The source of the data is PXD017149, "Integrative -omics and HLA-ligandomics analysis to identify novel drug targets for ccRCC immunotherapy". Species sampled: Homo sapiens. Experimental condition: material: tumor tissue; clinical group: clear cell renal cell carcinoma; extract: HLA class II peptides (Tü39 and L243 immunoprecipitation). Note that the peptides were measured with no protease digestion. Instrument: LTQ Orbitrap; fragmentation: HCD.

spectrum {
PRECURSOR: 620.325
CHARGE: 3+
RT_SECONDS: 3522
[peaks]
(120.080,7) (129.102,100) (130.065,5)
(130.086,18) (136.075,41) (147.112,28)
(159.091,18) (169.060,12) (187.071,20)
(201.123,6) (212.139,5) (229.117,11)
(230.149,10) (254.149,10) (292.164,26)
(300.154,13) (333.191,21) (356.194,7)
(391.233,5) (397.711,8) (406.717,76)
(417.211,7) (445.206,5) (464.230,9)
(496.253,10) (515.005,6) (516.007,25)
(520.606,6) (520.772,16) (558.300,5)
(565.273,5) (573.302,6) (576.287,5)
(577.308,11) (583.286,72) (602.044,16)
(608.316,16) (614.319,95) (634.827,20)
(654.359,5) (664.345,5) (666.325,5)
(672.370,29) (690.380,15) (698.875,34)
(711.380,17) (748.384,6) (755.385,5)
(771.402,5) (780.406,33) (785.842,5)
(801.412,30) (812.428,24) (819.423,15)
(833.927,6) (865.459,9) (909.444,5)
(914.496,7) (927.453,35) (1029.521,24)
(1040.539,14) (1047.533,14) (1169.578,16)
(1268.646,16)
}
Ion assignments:
129.102,y1-H2O
130.086,y1-NH3
136.075,immonium Y
147.112,y1
159.091,immonium W
169.060,b2-H2O
187.071,b2
201.123,VE-CO internal
212.139,TK-H2O internal
229.117,VE internal
230.149,TK internal
292.164,YK internal
300.154,b3
333.191,y2
356.194,y5++
391.233,YKV internal
397.711,y6-H2O++
406.717,y6++
445.206,b4-H2O
464.230,y7++
496.253,y3
520.606,y12+++
520.772,y8++
558.300,y13+++
565.273,y4-H2O
573.302,b5-H2O
576.287,y9-H2O++
577.308,y14+++
583.286,y4
614.319,precursor-H2O+++
634.827,y10++
672.370,b6-H2O
690.380,b6
698.875,y11++
711.380,y5
771.402,y12-H2O++
780.406,y12++
801.412,b7-H2O
812.428,y6
819.423,b7
865.459,y14++
909.444,y7-H2O
914.496,b8-H2O
927.453,y7
1029.521,b9-H2O
1040.539,y8
1047.533,b9
1169.578,y9
1268.646,y10
First choice: EGIYKVEIDTKSYWK
Probability correct: 0.75
Close rivals: EGLYKVELDTKSYWK, probability 0.20
Leucine and isoleucine cannot be told apart here.